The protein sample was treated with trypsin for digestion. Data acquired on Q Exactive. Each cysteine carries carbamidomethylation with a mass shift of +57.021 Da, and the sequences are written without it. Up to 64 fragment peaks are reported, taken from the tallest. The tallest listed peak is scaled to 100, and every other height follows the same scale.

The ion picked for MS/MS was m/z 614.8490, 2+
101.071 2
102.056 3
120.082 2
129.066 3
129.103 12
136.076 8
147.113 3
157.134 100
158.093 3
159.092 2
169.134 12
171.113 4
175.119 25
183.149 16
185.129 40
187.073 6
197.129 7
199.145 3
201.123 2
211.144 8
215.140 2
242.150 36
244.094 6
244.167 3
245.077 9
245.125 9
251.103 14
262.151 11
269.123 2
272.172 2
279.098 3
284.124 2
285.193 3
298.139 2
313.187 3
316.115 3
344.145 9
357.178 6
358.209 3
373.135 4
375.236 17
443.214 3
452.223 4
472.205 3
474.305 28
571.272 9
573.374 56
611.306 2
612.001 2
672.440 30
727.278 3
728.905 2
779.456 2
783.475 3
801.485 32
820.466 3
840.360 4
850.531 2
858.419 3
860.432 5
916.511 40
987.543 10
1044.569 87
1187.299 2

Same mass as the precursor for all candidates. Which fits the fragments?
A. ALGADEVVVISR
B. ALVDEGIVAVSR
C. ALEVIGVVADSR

A, which is ALGADEVVVISR. Tally of matched b and y ions: 13 for A, 4 for B and 4 for C.

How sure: firm
What each peak is: [(101.071, "internal GA-CO"), (102.056, "immonium E"), (129.066, "internal GA"), (157.134, "a2"), (158.093, "y1-NH3"), (171.113, "internal LG"), (175.119, "y1"), (185.129, "b2"), (187.073, "internal AD"), (199.145, "internal VV"), (201.123, "internal IS"), (242.150, "b3"), (244.094, "internal GAD"), (245.077, "internal DE"), (245.125, "y2-NH3"), (262.151, "y2"), (285.193, "a4"), (313.187, "b4"), (316.115, "internal ADE"), (344.145, "internal DEV"), (357.178, "internal LGAD"), (358.209, "y3-NH3"), (373.135, "internal GADE"), (375.236, "y3"), (443.214, "internal DEVV"), (474.305, "y4"), (573.374, "y5"), (672.440, "y6"), (783.475, "y7-H2O"), (801.485, "y7"), (916.511, "y8"), (987.543, "y9"), (1044.569, "y10")]